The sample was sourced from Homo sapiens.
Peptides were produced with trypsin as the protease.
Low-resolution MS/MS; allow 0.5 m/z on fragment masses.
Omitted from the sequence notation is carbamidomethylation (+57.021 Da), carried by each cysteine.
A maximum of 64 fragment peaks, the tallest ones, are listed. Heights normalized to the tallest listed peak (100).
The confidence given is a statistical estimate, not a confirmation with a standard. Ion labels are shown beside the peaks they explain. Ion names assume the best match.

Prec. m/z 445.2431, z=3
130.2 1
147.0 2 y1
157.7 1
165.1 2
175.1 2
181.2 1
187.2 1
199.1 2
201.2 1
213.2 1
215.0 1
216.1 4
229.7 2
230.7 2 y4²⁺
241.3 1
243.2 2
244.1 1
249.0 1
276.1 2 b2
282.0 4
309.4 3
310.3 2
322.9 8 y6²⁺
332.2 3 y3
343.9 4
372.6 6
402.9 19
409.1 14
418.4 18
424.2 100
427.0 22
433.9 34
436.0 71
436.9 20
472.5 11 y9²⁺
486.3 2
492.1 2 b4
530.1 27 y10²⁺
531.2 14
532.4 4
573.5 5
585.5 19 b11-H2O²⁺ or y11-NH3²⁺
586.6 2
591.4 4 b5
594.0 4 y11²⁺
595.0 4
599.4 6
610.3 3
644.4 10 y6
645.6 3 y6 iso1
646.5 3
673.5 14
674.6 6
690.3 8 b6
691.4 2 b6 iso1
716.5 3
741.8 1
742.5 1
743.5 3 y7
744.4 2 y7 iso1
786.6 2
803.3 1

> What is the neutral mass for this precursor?
Neutral mass = 3 × (m/z − 1.00728) = 1332.707 Da.

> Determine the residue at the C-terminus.
Lysine, i.e. K.

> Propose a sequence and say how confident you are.
1) M[+15.9949]QDTVVLAQGKK - secure, 99%

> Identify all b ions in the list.
b2, b4, b5 and b6.

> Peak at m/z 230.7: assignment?
The peak at m/z 230.7 belongs to y4²⁺, i.e. the last 4 residues (QGKK), charge 2+.